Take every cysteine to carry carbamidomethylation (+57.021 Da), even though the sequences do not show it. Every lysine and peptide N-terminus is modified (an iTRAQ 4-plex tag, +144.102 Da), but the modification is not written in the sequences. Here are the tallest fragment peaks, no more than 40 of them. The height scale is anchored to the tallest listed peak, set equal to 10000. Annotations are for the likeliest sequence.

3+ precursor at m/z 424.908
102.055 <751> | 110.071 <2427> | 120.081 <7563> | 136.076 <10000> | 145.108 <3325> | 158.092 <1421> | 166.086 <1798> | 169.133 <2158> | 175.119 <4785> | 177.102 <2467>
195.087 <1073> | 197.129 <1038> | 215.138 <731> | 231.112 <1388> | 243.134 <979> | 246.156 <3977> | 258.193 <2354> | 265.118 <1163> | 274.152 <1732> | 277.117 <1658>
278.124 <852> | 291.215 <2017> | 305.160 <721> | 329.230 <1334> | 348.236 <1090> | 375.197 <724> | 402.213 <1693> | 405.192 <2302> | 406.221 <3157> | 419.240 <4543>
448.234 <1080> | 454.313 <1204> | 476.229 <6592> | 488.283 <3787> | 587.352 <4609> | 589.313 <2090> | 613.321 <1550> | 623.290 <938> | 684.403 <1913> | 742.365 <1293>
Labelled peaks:
- y(1) +R, 175.119
- y(2) +A, 246.156
- y(3) +E, 375.197
- y(4) +L, 488.283
- y(5) +V, 587.352
- y(6) +P, 684.403
- b(1) +E, 274.152
- b(2) +M, 405.192
- b(3) +A, 476.229
- b(4) +I, 589.313
- y(1)-NH3, 158.092
- a(3), 448.234
- int(PV-CO), 169.133
- int(PV), 197.129
- int(LE-CO), 215.138
- int(LE), 243.134
- Imm-E, 102.055
- whole tag, 145.108
Candidate sequences:
#1 EMAIPVLEAR | 0.99
Molecular formula: C53[13C]3H97N14[15N]O16S
Share of listed intensity explained: 46%
Backbone bonds with an ion: 9 of 9
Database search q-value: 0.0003
Protein match: Delta-1-pyrroline-5-carboxylate synthase (Aldh18a1, Q9Z110)
Species: Mus musculus
Observed mass: 1271.702 Da

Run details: The analysed material came from Mus musculus. The sample: material: sperm; itraq mix: Cmtm4 knockout and wild type. Digested with trypsin. Data acquired on Q Exactive.